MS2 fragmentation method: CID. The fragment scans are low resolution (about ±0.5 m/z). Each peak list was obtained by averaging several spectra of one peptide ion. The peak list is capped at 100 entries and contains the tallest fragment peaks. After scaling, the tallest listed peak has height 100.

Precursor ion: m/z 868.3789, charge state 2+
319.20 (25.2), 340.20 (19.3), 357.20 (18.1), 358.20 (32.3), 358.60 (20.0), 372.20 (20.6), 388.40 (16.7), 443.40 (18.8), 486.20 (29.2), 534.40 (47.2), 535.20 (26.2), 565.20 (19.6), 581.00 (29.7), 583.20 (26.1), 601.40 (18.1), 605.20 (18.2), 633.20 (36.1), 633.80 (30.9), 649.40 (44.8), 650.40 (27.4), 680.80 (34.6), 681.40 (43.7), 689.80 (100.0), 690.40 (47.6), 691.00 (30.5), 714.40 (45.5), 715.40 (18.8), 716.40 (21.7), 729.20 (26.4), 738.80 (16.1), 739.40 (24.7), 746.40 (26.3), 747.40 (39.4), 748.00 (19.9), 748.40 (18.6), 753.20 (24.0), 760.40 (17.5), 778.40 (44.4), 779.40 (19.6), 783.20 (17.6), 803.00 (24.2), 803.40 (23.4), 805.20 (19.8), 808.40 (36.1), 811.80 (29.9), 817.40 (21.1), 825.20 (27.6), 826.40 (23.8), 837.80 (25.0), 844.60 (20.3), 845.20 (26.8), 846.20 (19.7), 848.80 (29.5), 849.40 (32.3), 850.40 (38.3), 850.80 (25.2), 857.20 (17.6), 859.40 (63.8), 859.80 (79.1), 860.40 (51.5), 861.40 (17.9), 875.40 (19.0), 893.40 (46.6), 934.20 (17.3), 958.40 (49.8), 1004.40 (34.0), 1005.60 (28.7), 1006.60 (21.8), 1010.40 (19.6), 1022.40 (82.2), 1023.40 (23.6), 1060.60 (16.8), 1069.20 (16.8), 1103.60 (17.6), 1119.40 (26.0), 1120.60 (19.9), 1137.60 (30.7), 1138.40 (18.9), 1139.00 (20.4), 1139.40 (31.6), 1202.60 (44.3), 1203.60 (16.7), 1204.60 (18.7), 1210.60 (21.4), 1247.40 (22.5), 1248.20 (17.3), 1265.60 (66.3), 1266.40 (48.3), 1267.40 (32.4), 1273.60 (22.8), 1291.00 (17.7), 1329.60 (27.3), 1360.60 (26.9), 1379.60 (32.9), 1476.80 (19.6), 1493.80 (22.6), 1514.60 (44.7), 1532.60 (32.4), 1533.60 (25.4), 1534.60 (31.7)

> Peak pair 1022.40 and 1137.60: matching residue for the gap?
With a residue mass of 115.03, aspartate (D) matches the gap of 115.20.

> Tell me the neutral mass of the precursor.
A neutral mass of 1734.743 Da follows from (m/z − 1.00728) × 2.

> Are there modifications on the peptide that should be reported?
No, none to report.

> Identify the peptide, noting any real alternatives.
IEDLGADEDEDSKDGK - very high

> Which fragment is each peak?
319.20 y3, 340.20 b3-H2O, 358.20 b3, 443.40 a4, 534.40 y5, 649.40 y6, 689.80 y13²⁺, 714.40 b7, 715.40 b7 iso1, 747.40 y14²⁺, 760.40 y7-H2O, 778.40 y7, 779.40 y7 iso1, 859.80 precursor-H2O²⁺, 875.40 y8-H2O, 893.40 y8, 958.40 b9, 1022.40 y9, 1023.40 y9 iso1, 1137.60 y10, 1138.40 y10 iso1, 1202.60 b11, 1203.60 b11 iso1, 1265.60 y12, 1266.40 y12 iso1, 1360.60 y13-H2O, 1493.80 y14, 1532.60 b14, 1533.60 b14 iso1

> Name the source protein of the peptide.
Heat shock protein HSP 90-alpha 1 (hsp90a.1, Q90474), residues 251 to 266.

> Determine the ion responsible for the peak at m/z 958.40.
The peak at m/z 958.40 is assigned to b9, which represents the first 9 residues (IEDLGADED), charge 1+.

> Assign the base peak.
The ion at m/z 689.80 is y13²⁺, corresponding to the last 13 residues (LGADEDEDSKDGK), charge 2+.